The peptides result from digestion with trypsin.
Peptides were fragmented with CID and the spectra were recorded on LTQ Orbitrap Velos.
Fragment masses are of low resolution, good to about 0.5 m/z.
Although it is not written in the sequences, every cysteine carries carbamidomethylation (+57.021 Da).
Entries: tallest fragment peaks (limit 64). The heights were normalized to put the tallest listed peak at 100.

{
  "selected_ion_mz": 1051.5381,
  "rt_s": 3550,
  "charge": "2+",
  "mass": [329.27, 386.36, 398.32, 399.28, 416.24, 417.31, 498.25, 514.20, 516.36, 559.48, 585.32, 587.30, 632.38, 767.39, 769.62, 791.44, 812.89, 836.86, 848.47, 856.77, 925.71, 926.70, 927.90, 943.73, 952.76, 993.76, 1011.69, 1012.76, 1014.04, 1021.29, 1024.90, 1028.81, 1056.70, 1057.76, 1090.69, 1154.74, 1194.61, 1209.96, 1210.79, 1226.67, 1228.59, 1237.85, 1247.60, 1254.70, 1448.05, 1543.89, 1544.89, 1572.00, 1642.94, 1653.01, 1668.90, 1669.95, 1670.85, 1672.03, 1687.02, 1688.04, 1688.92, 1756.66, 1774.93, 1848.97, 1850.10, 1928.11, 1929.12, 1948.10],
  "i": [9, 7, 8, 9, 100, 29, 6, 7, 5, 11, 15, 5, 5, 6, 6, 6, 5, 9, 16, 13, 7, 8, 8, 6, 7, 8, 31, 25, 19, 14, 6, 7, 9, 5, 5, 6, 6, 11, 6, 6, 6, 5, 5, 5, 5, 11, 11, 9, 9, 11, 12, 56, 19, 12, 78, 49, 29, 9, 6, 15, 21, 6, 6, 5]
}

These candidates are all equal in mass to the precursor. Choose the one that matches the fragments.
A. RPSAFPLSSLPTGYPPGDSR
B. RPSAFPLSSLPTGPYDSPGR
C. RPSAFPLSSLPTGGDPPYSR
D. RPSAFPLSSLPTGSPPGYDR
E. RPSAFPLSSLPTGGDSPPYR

Best fit: B
Matched b and y fragment ions: 13 for A, 15 for B, 11 for C, 11 for D and 11 for E.

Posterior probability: 0.99
Fragment ions:
  329.27 y3
  398.32 y4-18
  399.28 y4-17
  416.24 y4
  417.31 y4 13C
  514.20 y5-17
  559.48 b5
  769.62 b7
  791.44 y7
  848.47 y8
  856.77 b8
  925.71 b9-18
  926.70 b9-17
  943.73 b9
  1056.70 b10
  1057.76 b10 13C
  1228.59 y12-18
  1237.85 b12-17
  1254.70 b12
  1543.89 y15
  1544.89 y15 13C
  1572.00 b15
  1668.90 b16-18
  1669.95 b16-17
  1670.85 b16-17 13C
  1687.02 b16
  1688.04 b16 13C
  1848.97 y18